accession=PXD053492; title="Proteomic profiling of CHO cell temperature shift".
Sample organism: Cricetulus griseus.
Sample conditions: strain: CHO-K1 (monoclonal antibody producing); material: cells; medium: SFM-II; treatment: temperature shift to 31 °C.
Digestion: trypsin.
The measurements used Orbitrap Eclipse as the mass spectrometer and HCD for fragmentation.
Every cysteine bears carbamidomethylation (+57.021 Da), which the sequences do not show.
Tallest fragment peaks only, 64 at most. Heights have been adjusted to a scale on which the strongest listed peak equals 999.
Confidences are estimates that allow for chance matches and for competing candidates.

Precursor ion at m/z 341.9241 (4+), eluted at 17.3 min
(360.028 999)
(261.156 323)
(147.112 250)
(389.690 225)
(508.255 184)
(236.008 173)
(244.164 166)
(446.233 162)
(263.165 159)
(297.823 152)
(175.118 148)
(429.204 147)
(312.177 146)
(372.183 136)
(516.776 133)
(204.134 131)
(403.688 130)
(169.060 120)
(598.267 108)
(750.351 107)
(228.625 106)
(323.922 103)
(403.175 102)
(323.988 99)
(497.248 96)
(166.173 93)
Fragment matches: y1 +K = 147.112, y2 +G = 204.134, y3 +G = 261.156, y5 +GQ = 446.233, y11++ = 516.776, b6 = 598.267, b8++ +HA = 403.688, y4-NH3 = 372.183, y5-NH3 = 429.204, y11-NH3++ = 508.255
Interpretation: FGQGAHHALGQGGK 99%
Chemical formula: C59H89N21O17
Mass error: -5.3 ppm
Share of listed intensity explained: 36%
Backbone bonds with an ion: 7 of 13
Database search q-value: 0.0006
Order taken from the database: F1-Q3, G4-H6, H7-A8, G10-Q11